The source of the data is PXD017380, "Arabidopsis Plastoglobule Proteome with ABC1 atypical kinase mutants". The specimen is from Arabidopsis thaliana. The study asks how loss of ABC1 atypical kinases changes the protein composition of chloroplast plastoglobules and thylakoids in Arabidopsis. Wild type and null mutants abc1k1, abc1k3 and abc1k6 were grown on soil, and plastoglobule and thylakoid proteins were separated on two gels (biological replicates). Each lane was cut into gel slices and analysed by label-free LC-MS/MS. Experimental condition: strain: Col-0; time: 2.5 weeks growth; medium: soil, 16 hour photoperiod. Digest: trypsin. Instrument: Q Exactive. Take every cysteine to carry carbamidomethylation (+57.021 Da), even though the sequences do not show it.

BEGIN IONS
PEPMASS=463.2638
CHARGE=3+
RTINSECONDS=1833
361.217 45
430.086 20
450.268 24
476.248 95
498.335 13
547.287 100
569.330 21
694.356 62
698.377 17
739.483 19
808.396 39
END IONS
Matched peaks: 361.217 y3+ | 476.248 y4+ | 547.287 y5+ | 694.356 y6+ | 808.396 y7+ | 450.268 b4-NH3+
Match: QKPIINFADSVR (0.90)
Modified residues: none
Calculated monoisotopic mass: 1386.7619 Da
Mass error: +5.5 ppm
Share of listed intensity explained: 81%